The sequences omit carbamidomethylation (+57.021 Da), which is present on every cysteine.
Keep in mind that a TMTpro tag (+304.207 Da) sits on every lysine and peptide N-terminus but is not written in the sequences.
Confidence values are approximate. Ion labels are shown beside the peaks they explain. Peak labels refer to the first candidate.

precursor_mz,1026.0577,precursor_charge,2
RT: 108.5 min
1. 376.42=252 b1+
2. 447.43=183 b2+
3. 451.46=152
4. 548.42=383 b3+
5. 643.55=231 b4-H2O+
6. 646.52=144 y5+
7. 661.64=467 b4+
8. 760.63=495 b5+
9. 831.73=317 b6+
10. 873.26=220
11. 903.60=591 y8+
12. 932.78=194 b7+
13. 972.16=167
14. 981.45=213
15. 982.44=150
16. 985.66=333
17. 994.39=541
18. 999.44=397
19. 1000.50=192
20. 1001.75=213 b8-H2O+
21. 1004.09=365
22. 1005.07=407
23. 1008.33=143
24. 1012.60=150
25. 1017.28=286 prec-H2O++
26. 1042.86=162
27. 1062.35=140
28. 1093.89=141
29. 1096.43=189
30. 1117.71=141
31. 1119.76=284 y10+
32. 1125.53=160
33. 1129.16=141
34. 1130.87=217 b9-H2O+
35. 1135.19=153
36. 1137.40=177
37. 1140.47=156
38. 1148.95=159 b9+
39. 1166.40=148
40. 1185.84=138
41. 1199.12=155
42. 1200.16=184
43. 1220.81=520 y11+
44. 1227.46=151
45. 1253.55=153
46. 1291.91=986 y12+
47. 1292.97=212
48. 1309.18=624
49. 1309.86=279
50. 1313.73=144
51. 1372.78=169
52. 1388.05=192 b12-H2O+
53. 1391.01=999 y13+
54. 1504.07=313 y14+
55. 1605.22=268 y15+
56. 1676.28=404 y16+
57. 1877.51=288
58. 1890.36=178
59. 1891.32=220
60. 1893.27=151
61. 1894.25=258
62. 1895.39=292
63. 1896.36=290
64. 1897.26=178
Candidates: {"AATIVATSEGSLWGLDR": "very strong"}
PTMs: only the fixed ones
Elemental formula: C84[13C]7H148N22[15N]2O29
Organism: Homo sapiens
Neutral mass: 2050.101 Da
Order not fixed by the main ion series: S8-E9, G10-L12, W13-R17

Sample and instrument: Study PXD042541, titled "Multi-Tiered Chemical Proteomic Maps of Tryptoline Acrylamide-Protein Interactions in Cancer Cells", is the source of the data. The sample was taken from Homo sapiens. The sample: strain: Ramos; material: cells. Proteins were digested with trypsin. Spectra were acquired by CID fragmentation. Low-resolution MS/MS; allow 0.5 m/z on fragment masses.